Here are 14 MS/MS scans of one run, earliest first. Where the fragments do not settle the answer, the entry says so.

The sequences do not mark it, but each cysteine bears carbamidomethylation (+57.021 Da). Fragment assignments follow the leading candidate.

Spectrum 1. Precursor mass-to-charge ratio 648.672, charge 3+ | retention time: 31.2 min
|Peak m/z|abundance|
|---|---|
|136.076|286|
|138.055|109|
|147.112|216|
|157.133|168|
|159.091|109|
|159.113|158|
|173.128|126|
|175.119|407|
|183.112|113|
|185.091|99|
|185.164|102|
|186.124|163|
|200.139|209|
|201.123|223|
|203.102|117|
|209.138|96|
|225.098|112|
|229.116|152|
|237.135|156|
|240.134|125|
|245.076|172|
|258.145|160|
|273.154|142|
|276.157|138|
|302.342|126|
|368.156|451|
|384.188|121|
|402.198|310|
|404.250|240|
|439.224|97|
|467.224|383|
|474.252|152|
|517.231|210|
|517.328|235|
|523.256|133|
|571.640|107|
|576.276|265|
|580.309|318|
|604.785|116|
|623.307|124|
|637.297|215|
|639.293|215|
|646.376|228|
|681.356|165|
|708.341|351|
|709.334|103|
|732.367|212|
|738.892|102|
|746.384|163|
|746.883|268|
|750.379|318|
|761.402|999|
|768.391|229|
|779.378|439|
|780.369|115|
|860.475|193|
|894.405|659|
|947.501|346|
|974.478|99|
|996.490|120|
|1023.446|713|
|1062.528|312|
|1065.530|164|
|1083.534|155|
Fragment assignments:
- y1, 147.112
- int. SL-28, 173.128
- int. SL-18, 183.112
- int. SL, 201.123
- a2, 203.102
- int. HV-28, 209.138
- int. LD, 229.116
- int. HV, 237.135
- int. DE, 245.076
- y2-18, 258.145
- y2, 276.157
- b3, 368.156
- y3, 404.250
- b4, 467.224
- y8(2+), 474.252
- y4, 517.328
- y9-17(2+), 523.256
- y15(3+), 571.640
- b5, 580.309
- y11-17(2+), 623.307
- y5, 646.376
- b6, 681.356
- y13(2+), 738.892
- b7-18, 750.379
- y6, 761.402
- b7, 768.391
- y7, 860.475
- y8, 947.501
- b9, 996.490
- y9, 1062.528
- b10-18, 1065.530
- b10, 1083.534
Peptide call: TEHVITSLDSVDEIKEK as its M+1 isotope
Reliability: very strong, 99%

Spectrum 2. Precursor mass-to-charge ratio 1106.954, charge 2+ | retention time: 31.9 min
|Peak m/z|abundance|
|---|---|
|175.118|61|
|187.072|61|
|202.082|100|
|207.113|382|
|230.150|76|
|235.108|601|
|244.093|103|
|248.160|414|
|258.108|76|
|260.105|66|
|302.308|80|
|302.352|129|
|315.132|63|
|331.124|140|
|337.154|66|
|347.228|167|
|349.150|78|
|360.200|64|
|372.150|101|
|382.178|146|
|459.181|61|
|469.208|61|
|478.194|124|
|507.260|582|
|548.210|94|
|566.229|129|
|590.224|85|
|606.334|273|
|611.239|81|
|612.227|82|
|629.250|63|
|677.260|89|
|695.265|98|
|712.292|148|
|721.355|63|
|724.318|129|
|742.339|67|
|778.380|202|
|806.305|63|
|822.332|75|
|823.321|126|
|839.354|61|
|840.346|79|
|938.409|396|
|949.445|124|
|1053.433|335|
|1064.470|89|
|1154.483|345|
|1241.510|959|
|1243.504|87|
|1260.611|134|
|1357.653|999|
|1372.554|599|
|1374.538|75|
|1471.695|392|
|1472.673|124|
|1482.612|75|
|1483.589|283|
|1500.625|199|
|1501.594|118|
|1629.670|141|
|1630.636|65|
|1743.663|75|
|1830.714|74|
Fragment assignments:
- int. SN, 202.082
- a2, 207.113
- y2-18, 230.150
- b2, 235.108
- int. NE, 244.093
- y2, 248.160
- int. EQ, 258.108
- int. QM, 260.105
- int. SNE, 331.124
- y3, 347.228
- int. FSN, 349.150
- int. NEQ, 372.150
- b3, 382.178
- int. SNEQ, 459.181
- b4, 469.208
- int. FSNE, 478.194
- y4, 507.260
- b5-17, 566.229
- y5, 606.334
- b6-17, 695.265
- b6, 712.292
- y6, 721.355
- y7, 778.380
- b7-18, 822.332
- b7-17, 823.321
- b7, 840.346
- y8, 938.409
- y9, 1053.433
- y10, 1154.483
- y11, 1241.510
- y12, 1372.554
- y13-18, 1482.612
- y13-17, 1483.589
- y13, 1500.625
- y14, 1629.670
- y16, 1830.714
Peptide call: AYFSNEQMSTDCGDVCVTK as its M+1 isotope
Reliability: very strong, 99%

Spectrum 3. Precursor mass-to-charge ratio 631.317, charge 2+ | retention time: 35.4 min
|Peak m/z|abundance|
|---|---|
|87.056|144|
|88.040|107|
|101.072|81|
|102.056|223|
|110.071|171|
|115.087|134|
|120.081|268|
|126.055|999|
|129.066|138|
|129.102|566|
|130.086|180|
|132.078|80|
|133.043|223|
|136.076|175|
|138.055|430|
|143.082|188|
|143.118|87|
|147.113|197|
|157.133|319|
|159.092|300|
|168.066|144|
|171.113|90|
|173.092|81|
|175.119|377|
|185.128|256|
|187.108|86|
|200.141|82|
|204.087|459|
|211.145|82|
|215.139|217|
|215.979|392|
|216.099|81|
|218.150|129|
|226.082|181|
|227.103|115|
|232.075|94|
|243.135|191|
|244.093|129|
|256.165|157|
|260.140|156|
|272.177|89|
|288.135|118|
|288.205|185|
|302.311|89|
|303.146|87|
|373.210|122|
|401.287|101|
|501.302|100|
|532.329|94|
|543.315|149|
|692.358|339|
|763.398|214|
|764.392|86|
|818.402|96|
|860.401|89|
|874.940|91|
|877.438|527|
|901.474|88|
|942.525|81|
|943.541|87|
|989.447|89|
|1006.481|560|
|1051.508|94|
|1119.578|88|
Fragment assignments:
- imm N, 87.056
- imm E, 102.056
- a2, 115.087
- imm C(cam), 133.043
- b2, 143.082
- y1, 175.119
- b3, 256.165
- y2, 288.205
- y3, 401.287
- y4, 532.329
- y5, 692.358
- y6, 763.398
- y7-17, 860.401
- y7, 877.438
- y8-17, 989.447
- y8, 1006.481
- y9, 1119.578
Peptide call: AAIENACMILR
Reliability: strong, 90%

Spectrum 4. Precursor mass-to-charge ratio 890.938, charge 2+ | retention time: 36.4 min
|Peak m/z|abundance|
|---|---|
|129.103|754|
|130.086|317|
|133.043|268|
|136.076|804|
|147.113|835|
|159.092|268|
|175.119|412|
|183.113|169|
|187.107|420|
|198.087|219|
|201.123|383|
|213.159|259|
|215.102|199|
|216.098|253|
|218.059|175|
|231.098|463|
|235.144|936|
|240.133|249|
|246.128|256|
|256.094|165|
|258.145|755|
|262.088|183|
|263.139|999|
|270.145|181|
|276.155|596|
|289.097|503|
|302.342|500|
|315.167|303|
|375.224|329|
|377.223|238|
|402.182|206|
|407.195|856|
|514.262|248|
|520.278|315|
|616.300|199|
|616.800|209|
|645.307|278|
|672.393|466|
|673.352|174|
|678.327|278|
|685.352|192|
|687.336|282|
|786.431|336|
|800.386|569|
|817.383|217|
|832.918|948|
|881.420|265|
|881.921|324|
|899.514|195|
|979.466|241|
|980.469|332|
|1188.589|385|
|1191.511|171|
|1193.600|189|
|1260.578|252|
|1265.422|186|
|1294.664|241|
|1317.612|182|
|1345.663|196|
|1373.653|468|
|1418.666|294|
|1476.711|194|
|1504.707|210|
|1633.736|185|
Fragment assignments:
- y1-18, 129.103
- y1-17, 130.086
- imm C(cam), 133.043
- y1, 147.113
- imm W, 159.092
- a2, 187.107
- b2, 215.102
- y2-18, 258.145
- y2, 276.155
- y3, 407.195
- y4, 520.278
- b11-17(2+), 678.327
- b6, 685.352
- b7, 800.386
- precursor-17(2+), 881.420
- precursor-17(2+) 13C, 881.921
- y7, 979.466
- y7 13C, 980.469
Peptide call: DVGRKEDWCLLMEK as its M+2 isotope
Reliability: very strong, 99%

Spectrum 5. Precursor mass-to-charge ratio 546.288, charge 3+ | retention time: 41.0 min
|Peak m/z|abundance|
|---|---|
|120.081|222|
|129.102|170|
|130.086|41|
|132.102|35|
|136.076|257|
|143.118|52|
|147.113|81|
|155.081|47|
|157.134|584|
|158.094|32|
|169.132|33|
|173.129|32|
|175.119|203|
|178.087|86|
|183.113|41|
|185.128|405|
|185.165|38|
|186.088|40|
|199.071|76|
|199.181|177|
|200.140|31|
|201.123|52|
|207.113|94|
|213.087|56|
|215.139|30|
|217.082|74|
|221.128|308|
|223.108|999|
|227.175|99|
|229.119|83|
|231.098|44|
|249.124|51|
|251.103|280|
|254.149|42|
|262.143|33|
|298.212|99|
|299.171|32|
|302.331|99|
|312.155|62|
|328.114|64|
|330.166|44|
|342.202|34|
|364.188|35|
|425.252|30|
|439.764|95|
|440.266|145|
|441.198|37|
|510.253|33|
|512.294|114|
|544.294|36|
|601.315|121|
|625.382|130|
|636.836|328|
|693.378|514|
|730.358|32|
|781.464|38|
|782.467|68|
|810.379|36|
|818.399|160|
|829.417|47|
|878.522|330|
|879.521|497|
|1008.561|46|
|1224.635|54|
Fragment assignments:
- imm Y, 136.076
- y1-17, 158.094
- y1, 175.119
- a2, 223.108
- b2, 251.103
- int. LAN, 299.171
- b3, 364.188
- y8(2+), 544.294
- y9(2+), 601.315
- y10(2+), 636.836
- y11(2+), 693.378
- y6, 818.399
Peptide call: SYLANIRPWCISR as its M+1 isotope
Reliability: very strong, 99%

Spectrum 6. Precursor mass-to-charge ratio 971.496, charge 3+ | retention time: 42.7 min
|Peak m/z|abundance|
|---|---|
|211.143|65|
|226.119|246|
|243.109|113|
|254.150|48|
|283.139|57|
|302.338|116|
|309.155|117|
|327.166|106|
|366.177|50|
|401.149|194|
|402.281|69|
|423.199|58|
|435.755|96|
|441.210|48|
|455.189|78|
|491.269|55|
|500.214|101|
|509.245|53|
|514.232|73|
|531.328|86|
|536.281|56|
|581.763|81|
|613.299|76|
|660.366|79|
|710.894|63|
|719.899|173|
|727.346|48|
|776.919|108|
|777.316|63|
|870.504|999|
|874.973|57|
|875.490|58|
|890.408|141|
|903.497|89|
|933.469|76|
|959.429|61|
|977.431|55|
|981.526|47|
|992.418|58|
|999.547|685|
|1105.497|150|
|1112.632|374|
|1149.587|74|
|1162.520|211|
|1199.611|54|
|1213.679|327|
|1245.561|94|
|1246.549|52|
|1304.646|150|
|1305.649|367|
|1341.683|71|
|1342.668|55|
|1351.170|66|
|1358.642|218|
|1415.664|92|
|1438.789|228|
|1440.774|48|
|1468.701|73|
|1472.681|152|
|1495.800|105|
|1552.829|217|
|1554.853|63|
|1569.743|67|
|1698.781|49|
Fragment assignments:
- b2, 211.143
- int. PQ, 226.119
- int. GPV, 254.150
- int. QGP, 283.139
- int. PQT-18, 309.155
- int. PQT, 327.166
- int. PGMD, 401.149
- y3, 402.281
- y7(2+), 435.755
- y8-18(2+), 491.269
- int. PGMDV, 500.214
- b5, 514.232
- y4, 531.328
- int. PVGGPQ, 536.281
- b6, 613.299
- y5, 660.366
- y12-18(2+), 710.894
- y12(2+), 719.899
- b8, 727.346
- y14(2+), 776.919
- y7, 870.504
- y16(2+), 874.973
- b9, 890.408
- y17(2+), 903.497
- b10-18, 959.429
- b10, 977.431
- y8, 999.547
- b11, 1105.497
- y9, 1112.632
- y22(2+), 1149.587
- b12, 1162.520
- y10, 1213.679
- b14, 1358.642
- b15, 1415.664
- y12, 1438.789
- b16, 1472.681
- y13, 1495.800
- y14, 1552.829
- b17, 1569.743
Peptide call: IPGMDVGGYSQGPVGGPQTIEPIEEVKR as its M+2 isotope
Reliability: strong, 90%
Alternatives: PIGMDVGGYSQGPVGGPQTIEPIEEVKR as its M+2 isotope (very weak, 10%)

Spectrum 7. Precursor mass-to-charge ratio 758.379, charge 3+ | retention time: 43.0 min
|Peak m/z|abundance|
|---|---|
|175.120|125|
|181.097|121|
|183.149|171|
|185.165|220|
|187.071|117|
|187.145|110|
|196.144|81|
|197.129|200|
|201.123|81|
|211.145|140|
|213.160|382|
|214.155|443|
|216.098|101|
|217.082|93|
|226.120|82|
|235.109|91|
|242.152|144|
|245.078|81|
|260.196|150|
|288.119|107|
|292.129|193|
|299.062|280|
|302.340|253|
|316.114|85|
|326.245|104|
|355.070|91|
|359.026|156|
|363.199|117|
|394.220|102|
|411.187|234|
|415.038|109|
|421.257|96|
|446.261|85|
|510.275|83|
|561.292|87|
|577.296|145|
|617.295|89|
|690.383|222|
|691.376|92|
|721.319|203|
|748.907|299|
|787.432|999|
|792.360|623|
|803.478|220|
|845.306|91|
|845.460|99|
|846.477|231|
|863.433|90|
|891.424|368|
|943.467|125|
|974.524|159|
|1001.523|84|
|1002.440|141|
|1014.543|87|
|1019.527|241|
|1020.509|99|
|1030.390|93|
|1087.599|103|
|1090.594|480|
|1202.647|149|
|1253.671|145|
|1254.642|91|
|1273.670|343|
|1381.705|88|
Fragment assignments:
- int. SEA, 288.119
- int. DEA, 316.114
- b4, 421.257
- y4, 446.261
- b10(2+), 510.275
- y5, 561.292
- b7, 690.383
- y6, 721.319
- y7, 792.360
- b8, 803.478
- y8, 891.424
- b10-18, 1001.523
- y9-17, 1002.440
- b11, 1090.594
- b12, 1253.671
- b13, 1381.705
Peptide call: LGIHPTAISEAYQVACDEAVK as its M+1 isotope
Reliability: very strong, 98%

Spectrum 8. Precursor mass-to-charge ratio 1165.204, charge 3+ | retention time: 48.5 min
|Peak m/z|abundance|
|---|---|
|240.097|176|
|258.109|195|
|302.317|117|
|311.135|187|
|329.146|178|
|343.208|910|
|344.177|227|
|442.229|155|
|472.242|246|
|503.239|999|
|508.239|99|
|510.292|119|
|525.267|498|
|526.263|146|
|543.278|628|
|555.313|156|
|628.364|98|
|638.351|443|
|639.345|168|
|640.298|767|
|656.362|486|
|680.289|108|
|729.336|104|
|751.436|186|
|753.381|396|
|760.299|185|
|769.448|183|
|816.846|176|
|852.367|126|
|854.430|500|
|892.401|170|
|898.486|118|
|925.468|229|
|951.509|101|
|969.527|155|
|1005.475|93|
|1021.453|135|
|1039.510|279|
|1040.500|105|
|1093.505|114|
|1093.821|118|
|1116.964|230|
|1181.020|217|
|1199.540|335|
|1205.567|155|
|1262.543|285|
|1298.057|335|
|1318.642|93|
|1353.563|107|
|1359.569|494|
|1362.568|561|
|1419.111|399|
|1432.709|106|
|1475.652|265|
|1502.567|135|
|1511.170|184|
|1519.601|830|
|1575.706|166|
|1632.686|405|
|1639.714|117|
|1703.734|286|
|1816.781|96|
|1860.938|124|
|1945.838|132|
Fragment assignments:
- int. EQ-18, 240.097
- int. EQ, 258.109
- int. EQA-18, 311.135
- int. EQA, 329.146
- y3, 343.208
- b3, 344.177
- int. IEQA, 442.229
- b4, 472.242
- y4, 503.239
- b5-18, 525.267
- b5, 543.278
- a6, 628.364
- b6-18, 638.351
- b6-17, 639.345
- y5, 640.298
- b6, 656.362
- y11(2+), 680.289
- b7-18, 751.436
- y6, 753.381
- y12(2+), 760.299
- b7, 769.448
- y13(2+), 816.846
- y14(2+), 852.367
- y7, 854.430
- b8, 898.486
- y8, 925.468
- b9-18, 951.509
- b9, 969.527
- y9, 1039.510
- y19(2+), 1116.964
- y20(2+), 1181.020
- y10, 1199.540
- y21(2+), 1262.543
- y22(2+), 1298.057
- y23-18(2+), 1353.563
- y11, 1359.569
- y23(2+), 1362.568
- y24(2+), 1419.111
- b13, 1432.709
- y25(2+), 1475.652
- y12-17, 1502.567
- y26(2+), 1511.170
- y12, 1519.601
- b27(2+), 1575.706
- y13, 1632.686
- y28(2+), 1639.714
- y14, 1703.734
- y15, 1816.781
- b17, 1860.938
- y16, 1945.838
Peptide call: TIEQALIEAYKGDDELALCCCNATLHCPAR as its M+1 isotope
Reliability: moderate, 80%
Alternatives: TIEQAIIEAYKGDDELALCCCNATLHCPAR as its M+1 isotope (very weak, 20%)

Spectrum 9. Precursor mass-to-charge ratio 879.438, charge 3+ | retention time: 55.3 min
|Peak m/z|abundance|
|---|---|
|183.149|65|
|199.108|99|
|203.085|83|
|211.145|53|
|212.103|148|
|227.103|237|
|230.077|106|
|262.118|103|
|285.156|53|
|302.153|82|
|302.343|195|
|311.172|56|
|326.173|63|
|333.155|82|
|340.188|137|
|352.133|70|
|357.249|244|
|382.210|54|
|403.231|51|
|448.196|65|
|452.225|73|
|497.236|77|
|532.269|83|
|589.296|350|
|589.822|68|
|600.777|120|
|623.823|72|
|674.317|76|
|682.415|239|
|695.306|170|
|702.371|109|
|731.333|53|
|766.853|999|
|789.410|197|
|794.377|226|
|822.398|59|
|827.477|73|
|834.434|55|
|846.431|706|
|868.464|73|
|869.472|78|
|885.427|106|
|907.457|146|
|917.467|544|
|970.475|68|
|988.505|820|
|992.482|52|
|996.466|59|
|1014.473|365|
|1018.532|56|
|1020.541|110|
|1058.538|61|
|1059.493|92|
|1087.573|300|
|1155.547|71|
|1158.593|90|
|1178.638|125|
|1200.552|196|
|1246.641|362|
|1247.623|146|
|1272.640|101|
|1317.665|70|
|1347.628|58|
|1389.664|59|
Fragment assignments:
- int. PEL, 340.188
- b3, 352.133
- y4, 452.225
- y11(2+), 623.823
- y6, 695.306
- y7, 794.377
- y14(2+), 822.398
- b8-18, 846.431
- y8, 907.457
- b9, 992.482
- y9, 1020.541
- b10, 1155.547
- y11, 1246.641
- y12, 1317.665
- b12, 1389.664
Peptide call: MGYIQGTLQYYAPELIVNEGYGR as its M+1 isotope
Reliability: strong, 90%

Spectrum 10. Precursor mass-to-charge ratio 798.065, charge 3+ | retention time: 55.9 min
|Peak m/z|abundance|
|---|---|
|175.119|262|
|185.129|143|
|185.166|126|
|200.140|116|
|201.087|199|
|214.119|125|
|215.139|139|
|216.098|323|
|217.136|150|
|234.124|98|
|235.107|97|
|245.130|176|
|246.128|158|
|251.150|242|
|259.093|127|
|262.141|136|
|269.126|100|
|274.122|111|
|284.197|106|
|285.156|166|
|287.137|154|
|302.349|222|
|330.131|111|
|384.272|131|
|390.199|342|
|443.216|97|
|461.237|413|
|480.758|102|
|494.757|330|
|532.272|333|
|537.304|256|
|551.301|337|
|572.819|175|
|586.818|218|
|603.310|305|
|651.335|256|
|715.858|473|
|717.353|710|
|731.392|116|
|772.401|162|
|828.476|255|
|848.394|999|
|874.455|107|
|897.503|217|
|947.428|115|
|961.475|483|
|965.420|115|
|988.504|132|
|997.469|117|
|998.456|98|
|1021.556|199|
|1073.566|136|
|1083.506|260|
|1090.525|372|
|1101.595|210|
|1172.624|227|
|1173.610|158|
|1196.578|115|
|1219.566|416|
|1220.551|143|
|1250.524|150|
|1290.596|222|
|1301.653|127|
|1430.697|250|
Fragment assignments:
- int. LA, 185.129
- int. AE, 201.087
- int. AAA, 214.119
- int. PF, 245.130
- int. CL-28, 246.128
- int. EE, 259.093
- y2, 262.141
- int. CL, 274.122
- int. AEE, 330.131
- b3, 384.272
- y4, 390.199
- int. LAEE, 443.216
- y5, 461.237
- b8(2+), 494.757
- y6, 532.272
- b9(2+), 551.301
- b10(2+), 586.818
- y7, 603.310
- b11(2+), 651.335
- b12(2+), 715.858
- y8, 717.353
- b13(2+), 772.401
- b7, 828.476
- y9, 848.394
- y18-17(2+), 947.428
- y10, 961.475
- b8, 988.504
- y11, 1090.525
- b9, 1101.595
- b10, 1172.624
- y12, 1219.566
- y13, 1290.596
- b11, 1301.653
- b12, 1430.697
Peptide call: KVRPFAECLAEEIMNAAAGADK as its M+1 isotope
Reliability: very strong, 99%

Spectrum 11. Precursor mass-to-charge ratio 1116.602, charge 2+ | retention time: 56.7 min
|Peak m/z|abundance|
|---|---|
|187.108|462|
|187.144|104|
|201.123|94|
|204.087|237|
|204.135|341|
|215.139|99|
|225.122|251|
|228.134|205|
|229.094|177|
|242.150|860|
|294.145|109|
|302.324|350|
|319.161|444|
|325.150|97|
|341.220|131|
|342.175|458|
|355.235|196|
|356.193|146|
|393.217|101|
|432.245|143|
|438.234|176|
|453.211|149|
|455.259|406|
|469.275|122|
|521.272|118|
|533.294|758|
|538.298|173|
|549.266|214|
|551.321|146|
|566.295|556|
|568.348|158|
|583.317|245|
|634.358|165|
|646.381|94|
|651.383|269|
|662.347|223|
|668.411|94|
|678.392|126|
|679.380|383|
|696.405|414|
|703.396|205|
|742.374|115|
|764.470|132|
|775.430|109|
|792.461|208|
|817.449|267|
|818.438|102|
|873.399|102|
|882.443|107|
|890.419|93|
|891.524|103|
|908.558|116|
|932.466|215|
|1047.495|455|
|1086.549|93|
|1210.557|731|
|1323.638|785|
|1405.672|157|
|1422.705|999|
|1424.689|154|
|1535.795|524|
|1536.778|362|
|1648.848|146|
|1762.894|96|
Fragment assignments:
- y2-17, 187.108
- int. IT-28, 187.144
- y2, 204.135
- int. IT, 215.139
- b2-17, 225.122
- int. LN, 228.134
- int. NN, 229.094
- b2, 242.150
- y3, 319.161
- int. NLI, 341.220
- int. LNN, 342.175
- b3, 355.235
- int. QLN, 356.193
- y4, 432.245
- int. LNNL, 455.259
- b4, 469.275
- y5, 533.294
- b5-17, 566.295
- b5, 583.317
- y6, 646.381
- a6, 668.411
- b6-18, 678.392
- b6-17, 679.380
- b6, 696.405
- y7, 703.396
- b7-17, 792.461
- y8, 817.449
- b8-17, 891.524
- b8, 908.558
- y9, 932.466
- y10, 1047.495
- y11, 1210.557
- y12, 1323.638
- y13-17, 1405.672
- y13, 1422.705
- y14, 1535.795
- y16, 1762.894
Peptide call: LQLNNLIVLYDDNGITIDGK as its M+1 isotope
Reliability: very strong, 99%

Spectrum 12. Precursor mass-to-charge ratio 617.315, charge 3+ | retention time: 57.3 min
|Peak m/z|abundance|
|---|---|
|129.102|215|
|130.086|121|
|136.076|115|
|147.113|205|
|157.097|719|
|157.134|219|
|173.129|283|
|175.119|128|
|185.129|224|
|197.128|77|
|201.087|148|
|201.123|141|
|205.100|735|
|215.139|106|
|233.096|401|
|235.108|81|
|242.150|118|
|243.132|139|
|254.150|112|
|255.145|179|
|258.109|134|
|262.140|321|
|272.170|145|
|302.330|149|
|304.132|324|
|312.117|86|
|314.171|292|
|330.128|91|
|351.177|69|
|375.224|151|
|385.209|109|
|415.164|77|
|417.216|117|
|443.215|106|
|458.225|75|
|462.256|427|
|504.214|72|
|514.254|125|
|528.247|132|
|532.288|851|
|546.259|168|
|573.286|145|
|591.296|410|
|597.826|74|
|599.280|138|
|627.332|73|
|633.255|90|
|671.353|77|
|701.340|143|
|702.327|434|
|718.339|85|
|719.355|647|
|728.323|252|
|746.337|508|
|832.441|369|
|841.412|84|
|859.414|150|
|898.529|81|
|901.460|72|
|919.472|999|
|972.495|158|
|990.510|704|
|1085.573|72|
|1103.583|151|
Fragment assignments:
- y1-18, 129.102
- y1-17, 130.086
- y1, 147.113
- int. AL-28, 157.134
- int. SL-28, 173.129
- int. AL, 185.129
- int. EA, 201.087
- int. SL, 201.123
- a2, 205.100
- int. LE-28, 215.139
- b2, 233.096
- int. LQ, 242.150
- int. LE, 243.132
- int. QE, 258.109
- y2, 262.140
- b3, 304.132
- int. EAE-18, 312.117
- int. ALE, 314.171
- int. EAE, 330.128
- y6-18(2+), 351.177
- y3, 375.224
- int. ALEA, 385.209
- b4, 417.216
- int. LEAE, 443.215
- int. SLQE, 458.225
- y4, 462.256
- b5-18, 528.247
- b5, 546.259
- y5-18, 573.286
- y5, 591.296
- b6-18, 599.280
- y6-18, 701.340
- y6-17, 702.327
- a7, 718.339
- y6, 719.355
- b7-18, 728.323
- b7, 746.337
- y7, 832.441
- b8-18, 841.412
- b8, 859.414
- y8-18, 901.460
- y8, 919.472
- y9-18, 972.495
- y9, 990.510
- y10-18, 1085.573
Peptide call: TMALEAEIASLQESLDK as its M+1 isotope
Reliability: very strong, 99%

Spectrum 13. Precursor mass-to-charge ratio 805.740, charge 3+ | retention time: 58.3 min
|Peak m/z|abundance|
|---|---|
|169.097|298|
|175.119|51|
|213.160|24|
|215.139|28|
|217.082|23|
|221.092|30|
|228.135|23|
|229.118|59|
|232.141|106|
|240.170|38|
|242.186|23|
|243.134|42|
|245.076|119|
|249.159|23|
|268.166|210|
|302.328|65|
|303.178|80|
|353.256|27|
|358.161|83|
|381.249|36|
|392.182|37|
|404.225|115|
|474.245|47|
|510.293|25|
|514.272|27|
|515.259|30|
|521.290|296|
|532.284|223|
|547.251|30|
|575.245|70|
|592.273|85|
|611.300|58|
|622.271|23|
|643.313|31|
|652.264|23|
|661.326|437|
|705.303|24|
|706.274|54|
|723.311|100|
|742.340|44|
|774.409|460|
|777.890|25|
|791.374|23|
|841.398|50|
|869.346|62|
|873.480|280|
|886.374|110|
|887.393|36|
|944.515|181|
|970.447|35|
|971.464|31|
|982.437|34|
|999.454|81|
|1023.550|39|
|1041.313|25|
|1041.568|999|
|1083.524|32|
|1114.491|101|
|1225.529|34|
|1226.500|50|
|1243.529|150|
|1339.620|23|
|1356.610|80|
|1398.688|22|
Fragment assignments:
- y1, 175.119
- int. VL, 213.160
- int. EL-28, 215.139
- int. DE-28, 217.082
- b2, 221.092
- int. ID, 229.118
- y2, 232.141
- int. EL, 243.134
- int. DE, 245.076
- y3, 303.178
- int. IDE, 358.161
- int. YID, 392.182
- y4, 404.225
- y5-18, 514.272
- y5-17, 515.259
- y5, 532.284
- b6-17, 575.245
- b6, 592.273
- y6-18, 643.313
- y6, 661.326
- b7-18, 705.303
- b7, 723.311
- y7, 774.409
- b8-17, 869.346
- y8, 873.480
- b8, 886.374
- y9, 944.515
- a9, 971.464
- b9-17, 982.437
- b9, 999.454
- b10, 1114.491
- b11-18, 1225.529
- b11-17, 1226.500
- b11, 1243.529
- b12, 1356.610
Peptide call: YGASNVMYIDELP[+15.9949]AVLEQTAGR as its M+2 isotope
Reliability: strong, 90%

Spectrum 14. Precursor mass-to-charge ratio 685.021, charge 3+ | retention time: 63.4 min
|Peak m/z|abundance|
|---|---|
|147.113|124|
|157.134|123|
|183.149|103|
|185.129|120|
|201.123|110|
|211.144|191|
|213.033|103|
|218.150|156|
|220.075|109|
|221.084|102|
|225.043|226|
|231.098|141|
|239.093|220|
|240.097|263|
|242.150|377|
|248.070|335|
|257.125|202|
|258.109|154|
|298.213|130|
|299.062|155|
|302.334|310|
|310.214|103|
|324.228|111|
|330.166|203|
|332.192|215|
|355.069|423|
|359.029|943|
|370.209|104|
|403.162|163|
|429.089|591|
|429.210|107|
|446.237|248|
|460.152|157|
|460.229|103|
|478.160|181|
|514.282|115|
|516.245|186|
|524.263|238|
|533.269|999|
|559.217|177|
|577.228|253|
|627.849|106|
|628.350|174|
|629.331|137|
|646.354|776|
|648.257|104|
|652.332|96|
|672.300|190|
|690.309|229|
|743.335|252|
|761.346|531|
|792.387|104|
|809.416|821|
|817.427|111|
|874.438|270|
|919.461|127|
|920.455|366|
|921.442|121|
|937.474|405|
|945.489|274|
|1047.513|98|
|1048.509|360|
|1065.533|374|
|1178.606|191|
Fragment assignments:
- y1, 147.113
- int. LA-28, 157.134
- int. LA, 185.129
- y2-17, 201.123
- y2, 218.150
- a2, 220.075
- int. TE, 231.098
- int. LQ, 242.150
- b2, 248.070
- int. QQ, 257.125
- int. LAI, 298.213
- int. TEV, 330.166
- y3, 332.192
- int. LQQ, 370.209
- y4-17, 429.210
- y4, 446.237
- b4-18, 460.152
- b4, 478.160
- y5-17, 516.245
- y9-18(2+), 524.263
- y5, 533.269
- b5-18, 559.217
- b5, 577.228
- y6-17, 629.331
- y6, 646.354
- b6-18, 672.300
- b6, 690.309
- b7-18, 743.335
- b7, 761.346
- y7-17, 792.387
- y7, 809.416
- b8, 874.438
- y8-18, 919.461
- y8-17, 920.455
- y8, 937.474
- y9-18, 1047.513
- y9-17, 1048.509
- y9, 1065.533
Peptide call: SCTEVLAILQQYLSNNAK as its M+1 isotope
Reliability: very strong, 99%

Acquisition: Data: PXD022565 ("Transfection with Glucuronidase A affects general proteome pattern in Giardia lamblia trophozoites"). Organism(s): Giardia duodenalis assemblage B. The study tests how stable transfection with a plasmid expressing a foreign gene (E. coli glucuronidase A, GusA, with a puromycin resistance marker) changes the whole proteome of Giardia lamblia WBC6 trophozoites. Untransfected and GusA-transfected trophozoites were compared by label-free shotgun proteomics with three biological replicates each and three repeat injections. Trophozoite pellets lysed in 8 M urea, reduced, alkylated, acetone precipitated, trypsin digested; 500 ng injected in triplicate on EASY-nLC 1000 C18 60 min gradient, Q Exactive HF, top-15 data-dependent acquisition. The sample: strain: WBC6; material: trophozoites; genotype: wild type (untransfected); medium: modified TYI-S-33. Digestion protease: trypsin. Setup: Q Exactive HF, HCD.